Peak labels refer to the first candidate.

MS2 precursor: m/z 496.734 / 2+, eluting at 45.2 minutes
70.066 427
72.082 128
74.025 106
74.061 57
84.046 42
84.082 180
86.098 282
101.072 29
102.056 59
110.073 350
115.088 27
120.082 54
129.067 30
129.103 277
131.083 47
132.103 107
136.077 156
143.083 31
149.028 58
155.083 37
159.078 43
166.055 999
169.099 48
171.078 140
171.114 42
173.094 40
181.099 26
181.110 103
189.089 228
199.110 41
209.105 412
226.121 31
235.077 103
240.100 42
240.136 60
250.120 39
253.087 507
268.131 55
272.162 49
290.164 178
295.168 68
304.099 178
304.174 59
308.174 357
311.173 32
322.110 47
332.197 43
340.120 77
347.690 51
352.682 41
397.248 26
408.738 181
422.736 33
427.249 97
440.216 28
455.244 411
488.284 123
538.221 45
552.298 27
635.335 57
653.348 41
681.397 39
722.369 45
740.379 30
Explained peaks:
ion	m/z
y1 +M[+15.9949]	166.055
y2 +S	253.087
y3 +S	340.120
y5 +PT	538.221
b2 +HA	209.105
b3 +V	308.174
b4 +F	455.244
b5 +P	552.298
b6 +T	653.348
b7 +S	740.379
y1-64	102.056
y2-64	189.089
y2-18	235.077
y3-18	322.110
b3-18	290.164
b6-18	635.335
b7-18	722.369
a2	181.110
a4	427.249
internal-AV	171.114
internal-PT-18	181.099
internal-PT	199.110
Imm-P	70.066
Imm-V	72.082
Imm-T	74.061
Imm-H	110.073
Imm-F	120.082
Proposed sequence: HAVFPTSSM[+15.9949]
Chance of being right: 0.99
PTMs: oxidation on M9 | Calculated mass: 991.4433 Da | From protein: Beta-adducin (ADD2, P35612) | Position in protein: 99-107 | Precursor neutral mass: 991.453 Da

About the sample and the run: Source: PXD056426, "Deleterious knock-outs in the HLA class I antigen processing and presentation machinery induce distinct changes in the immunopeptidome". Species sampled: Homo sapiens. Experimental condition: strain: HAP1; material: cultured cells; extract: HLA class I immunopeptides (W6/32 immunoprecipitation). The samples were not digested with a protease. Fragmentation by HCD; spectra measured on Q Exactive HF.